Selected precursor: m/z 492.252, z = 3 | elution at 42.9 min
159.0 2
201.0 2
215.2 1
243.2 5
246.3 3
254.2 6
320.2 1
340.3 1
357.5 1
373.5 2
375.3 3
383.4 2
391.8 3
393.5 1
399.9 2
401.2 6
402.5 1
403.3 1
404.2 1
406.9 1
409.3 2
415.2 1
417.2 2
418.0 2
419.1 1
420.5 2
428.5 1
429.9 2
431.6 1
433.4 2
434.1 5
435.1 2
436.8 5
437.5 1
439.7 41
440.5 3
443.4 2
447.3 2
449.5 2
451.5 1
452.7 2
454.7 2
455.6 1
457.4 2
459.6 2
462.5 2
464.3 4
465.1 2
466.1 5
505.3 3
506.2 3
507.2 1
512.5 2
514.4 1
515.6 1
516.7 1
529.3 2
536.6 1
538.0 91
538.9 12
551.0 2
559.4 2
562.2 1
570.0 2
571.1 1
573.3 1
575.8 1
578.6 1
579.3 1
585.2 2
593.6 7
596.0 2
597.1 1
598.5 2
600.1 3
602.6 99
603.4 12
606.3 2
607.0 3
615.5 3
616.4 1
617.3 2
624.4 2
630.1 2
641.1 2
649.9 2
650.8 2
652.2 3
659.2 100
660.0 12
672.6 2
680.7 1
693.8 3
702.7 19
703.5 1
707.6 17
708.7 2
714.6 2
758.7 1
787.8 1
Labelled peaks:
m/z 246.3: y2 +AR
m/z 375.3: y3 +E
m/z 538.0: y9^2
m/z 602.6: y10^2 +E
m/z 659.2: y11^2 +L
m/z 439.7: y11^3
m/z 702.7: y12^2 +S
m/z 401.2: b4
m/z 615.5: b11^2
ID: ASLEN[+0.9840]SLREVEAR 0.90
Theoretical neutral mass: 1473.7423 Da
Matched intensity: 61%
Protein: Keratin, type I cytoskeletal 18 (KRT18, P05783)
Location: 318-330
Precursor neutral mass: 1473.734 Da
Order not shown by the fragments: N5-V10, A12-R13

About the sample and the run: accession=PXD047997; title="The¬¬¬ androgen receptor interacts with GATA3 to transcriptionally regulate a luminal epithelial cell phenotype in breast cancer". The sample analysed here came from Homo sapiens. Recorded for this sample: material: breast cancer cell line chromatin; extract: chromatin immunoprecipitation (RIME). Protease for the digest: trypsin. Mass spectrometer: LTQ Orbitrap Velos. Fragmentation method: CID. MS2 resolution: low (0.5 m/z tolerance).